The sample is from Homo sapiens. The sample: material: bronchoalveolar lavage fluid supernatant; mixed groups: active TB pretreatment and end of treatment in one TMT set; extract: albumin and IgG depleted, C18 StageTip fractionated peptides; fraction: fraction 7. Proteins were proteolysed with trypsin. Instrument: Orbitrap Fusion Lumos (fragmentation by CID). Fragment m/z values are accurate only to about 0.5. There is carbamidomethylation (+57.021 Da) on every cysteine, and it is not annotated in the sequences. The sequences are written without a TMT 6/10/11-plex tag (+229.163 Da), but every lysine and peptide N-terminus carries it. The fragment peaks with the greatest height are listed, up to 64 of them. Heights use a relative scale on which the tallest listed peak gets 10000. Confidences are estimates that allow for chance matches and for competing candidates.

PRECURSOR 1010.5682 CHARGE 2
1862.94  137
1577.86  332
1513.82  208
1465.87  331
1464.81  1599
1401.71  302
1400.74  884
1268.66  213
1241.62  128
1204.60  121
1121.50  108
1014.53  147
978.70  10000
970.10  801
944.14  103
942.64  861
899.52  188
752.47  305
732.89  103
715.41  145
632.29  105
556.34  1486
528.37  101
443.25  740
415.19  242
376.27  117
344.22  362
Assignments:
y1 +K 376.27
y3 +QQ 632.29
y8 1268.66
y10 +PV 1464.81
y11 +L 1577.86
b1 +N 344.22
b2 +V 443.25
b3 +L 556.34
b5 +PV 752.47
b6 +F 899.52
b7 +D 1014.53
b9 +NL 1241.62
a2 415.19
a3 528.37
y10 isotope 1465.87
ID: NVLPVFDNLM(+15.99)QQK
Confidence: confident, 99%
Theoretical neutral mass: 2019.1229 Da
Share of listed intensity explained: 32%
Backbone bonds with an ion: 9 of 12
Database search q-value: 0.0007
From protein: Cathepsin D (CTSD, P07339)
Residues: 210-222